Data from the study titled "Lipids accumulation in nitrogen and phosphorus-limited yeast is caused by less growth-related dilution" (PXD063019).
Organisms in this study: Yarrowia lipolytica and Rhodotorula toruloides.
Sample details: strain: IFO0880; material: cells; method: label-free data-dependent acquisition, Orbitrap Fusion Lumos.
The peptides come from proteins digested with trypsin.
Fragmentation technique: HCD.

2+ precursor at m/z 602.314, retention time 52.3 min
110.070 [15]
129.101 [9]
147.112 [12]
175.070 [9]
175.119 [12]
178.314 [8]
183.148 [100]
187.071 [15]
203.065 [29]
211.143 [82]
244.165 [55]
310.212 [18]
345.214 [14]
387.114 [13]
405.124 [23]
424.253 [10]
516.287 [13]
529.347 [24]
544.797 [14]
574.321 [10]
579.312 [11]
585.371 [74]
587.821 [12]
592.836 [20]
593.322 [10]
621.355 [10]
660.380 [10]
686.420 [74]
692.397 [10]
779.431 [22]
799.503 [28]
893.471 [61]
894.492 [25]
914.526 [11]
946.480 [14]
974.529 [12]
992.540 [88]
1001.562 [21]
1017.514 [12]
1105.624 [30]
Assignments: 175.119 = y1+; 585.371 = y5+; 686.420 = y6+; 799.503 = y7+; 914.526 = y8+; 1001.562 = y9+; 203.065 = b2+; 405.124 = b4+; 387.114 = b4-H2O+; 175.070 = a2+
Possible sequences: {"SDSDITPSLIR": 0.99}
Elemental formula: C50H86N14O20 | Monoisotopic mass: 1202.6143 Da | Bonds covered: 6 of 10 | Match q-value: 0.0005